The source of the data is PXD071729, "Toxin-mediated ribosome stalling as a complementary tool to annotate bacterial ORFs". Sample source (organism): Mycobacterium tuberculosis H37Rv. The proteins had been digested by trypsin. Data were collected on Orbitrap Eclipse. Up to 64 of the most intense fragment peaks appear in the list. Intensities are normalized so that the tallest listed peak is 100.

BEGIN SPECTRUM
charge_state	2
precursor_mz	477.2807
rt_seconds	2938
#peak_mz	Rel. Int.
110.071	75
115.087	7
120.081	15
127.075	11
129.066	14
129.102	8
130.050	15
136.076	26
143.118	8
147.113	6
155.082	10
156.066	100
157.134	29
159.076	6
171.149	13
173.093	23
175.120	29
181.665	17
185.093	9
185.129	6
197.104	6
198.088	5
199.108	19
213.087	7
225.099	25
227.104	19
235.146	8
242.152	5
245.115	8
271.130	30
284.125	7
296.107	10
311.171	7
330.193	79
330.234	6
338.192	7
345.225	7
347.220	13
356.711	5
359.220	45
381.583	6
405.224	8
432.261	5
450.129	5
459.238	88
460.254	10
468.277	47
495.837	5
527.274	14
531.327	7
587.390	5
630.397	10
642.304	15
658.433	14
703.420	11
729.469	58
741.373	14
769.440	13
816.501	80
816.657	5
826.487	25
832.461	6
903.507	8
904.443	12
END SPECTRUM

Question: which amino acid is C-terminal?
R, arginine.

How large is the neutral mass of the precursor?
952.547 Da, found by subtracting 1.00728 from the m/z and multiplying the difference by 2.

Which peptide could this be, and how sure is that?
  HSAALSVLR (prob. 99%)

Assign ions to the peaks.
175.120 y1
587.390 y5
658.433 y6
729.469 y7
816.501 y8
225.099 b2
197.104 a2
468.277 prec-H2O++
110.071 Imm-H

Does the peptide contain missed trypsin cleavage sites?
Missed sites: 0.